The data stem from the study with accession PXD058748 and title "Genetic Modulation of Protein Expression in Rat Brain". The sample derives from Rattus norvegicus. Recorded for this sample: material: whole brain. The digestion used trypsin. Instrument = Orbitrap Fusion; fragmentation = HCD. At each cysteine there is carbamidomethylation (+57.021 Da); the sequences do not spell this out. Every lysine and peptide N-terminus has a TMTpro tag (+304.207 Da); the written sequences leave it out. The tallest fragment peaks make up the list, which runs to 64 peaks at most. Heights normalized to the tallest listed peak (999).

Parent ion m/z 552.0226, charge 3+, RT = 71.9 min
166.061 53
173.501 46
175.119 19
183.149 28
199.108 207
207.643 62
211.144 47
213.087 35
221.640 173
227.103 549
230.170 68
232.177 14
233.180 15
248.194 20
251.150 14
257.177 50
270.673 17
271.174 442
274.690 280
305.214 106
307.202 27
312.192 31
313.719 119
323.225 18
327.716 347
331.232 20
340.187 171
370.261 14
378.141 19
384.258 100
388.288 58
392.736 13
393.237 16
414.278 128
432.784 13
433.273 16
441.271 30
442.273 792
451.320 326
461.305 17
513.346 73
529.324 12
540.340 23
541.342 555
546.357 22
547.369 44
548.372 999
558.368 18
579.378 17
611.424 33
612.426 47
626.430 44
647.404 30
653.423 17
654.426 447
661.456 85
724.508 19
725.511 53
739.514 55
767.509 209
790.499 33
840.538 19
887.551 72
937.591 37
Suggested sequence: HVLLPELPK - 99%
PTMs: only the fixed ones
Precursor error: -0.9 ppm
Observed mass: 1653.046 Da
Assignments:
183.149  LP-CO internal
199.108  PE-CO internal
211.144  LP internal
221.640  b1^2
227.103  PE internal
271.174  b2^2
274.690  y2^2
305.214  tag ion
327.716  b3^2
331.232  y3^2
340.187  LPE internal
384.258  b4^2
414.278  a1
432.784  b5^2
442.273  b1
451.320  y1
513.346  a2
541.342  b2
548.372  y2
626.430  a3
654.426  b3
661.456  y3
739.514  a4
767.509  b4
790.499  y4
887.551  y5